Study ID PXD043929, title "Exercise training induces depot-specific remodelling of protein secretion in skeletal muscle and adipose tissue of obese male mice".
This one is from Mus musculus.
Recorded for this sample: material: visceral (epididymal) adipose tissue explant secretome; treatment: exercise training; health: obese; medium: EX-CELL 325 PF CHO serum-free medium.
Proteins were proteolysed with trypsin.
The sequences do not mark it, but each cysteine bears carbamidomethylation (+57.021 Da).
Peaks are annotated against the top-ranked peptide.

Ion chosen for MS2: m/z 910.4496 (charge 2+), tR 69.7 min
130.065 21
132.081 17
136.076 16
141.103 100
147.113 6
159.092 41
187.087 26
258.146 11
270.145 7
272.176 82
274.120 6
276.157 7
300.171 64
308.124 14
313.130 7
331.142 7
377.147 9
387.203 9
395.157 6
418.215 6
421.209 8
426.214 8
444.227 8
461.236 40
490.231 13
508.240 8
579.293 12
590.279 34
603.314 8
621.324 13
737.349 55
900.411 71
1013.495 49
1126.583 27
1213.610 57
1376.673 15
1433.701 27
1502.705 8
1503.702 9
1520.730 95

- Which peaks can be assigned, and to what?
  136.076 (immonium Y), 147.113 (y1), 159.092 (immonium W), 258.146 (y2-18), 272.176 (a2), 274.120 (internal-WS), 276.157 (y2), 300.171 (b2), 308.124 (internal-SGY), 313.130 (internal-WSG-18), 331.142 (internal-WSG), 387.203 (b3), 395.157 (internal-SGYS), 421.209 (internal-GYSL), 426.214 (b4-18), 444.227 (b4), 461.236 (y4), 590.279 (y5), 737.349 (y6), 900.411 (y7), 1013.495 (y8), 1126.583 (y9), 1213.610 (y10), 1376.673 (y11), 1433.701 (y12), 1503.702 (y13-17), 1520.730 (y13)

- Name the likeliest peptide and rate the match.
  {"LWSGYSLLYFEGQEK": "99%"}

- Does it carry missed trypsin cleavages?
  No.

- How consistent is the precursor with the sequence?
  The mass error is +1.0 ppm, as the calculated m/z is 910.4487.